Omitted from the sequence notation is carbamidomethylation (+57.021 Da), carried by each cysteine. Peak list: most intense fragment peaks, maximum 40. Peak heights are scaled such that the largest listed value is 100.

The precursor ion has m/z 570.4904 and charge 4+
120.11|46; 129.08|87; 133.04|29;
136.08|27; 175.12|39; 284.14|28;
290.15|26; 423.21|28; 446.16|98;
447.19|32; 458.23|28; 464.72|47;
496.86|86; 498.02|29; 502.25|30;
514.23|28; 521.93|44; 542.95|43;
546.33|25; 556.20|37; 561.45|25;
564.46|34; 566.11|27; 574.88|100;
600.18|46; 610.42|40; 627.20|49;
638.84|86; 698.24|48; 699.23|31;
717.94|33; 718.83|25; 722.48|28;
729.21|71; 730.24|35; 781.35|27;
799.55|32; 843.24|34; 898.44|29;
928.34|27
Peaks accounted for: 175.12 -> y1 +R | 290.15 -> y2 +D | 556.20 -> y4 +HE | 627.20 -> y5 +A | 698.24 -> y6 +A | 423.21 -> y7(2+) +M[+15.9949] | 496.86 -> y8(2+) +F | 546.33 -> y9(2+) +V | 574.88 -> y10(2+) +G | 610.42 -> y11(2+) +A | 638.84 -> y12(2+) +G | 446.16 -> b3 +REC | 600.18 -> b5 +PG | 729.21 -> b6 +E | 843.24 -> b7 +N | 502.25 -> b8(2+) +C | 717.94 -> b13(2+) | 129.08 -> a1 | 120.11 -> F immonium | 447.19 -> b3+i | 730.24 -> b6+i
Peptide: RECPGENCGAGVFM[+15.9949]AAHEDR
ID confidence: almost certain, 99%
Not ruled out: nothing close
Modified residues: oxidation on M14
Molecular formula: C90H139N31O33S3
Monoisotopic mass: 2277.9314 Da
Precursor error: +0.5 ppm
Matched intensity: 65%
Protein: Ubiquitin-ribosomal protein eS31 fusion protein (RpS27A, P15357)
Taxon: Drosophila melanogaster
Neutral mass: 2277.932 Da
Order not shown by the fragments: R1-C3, P4-G5, H17-E18

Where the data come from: Species listed for the study: Drosophila melanogaster and Homo sapiens. Experimental condition: strain: S2. Proteins were proteolysed with trypsin. Measurements were performed with Orbitrap Fusion as the instrument. Low-resolution MS/MS; allow 0.5 m/z on fragment masses.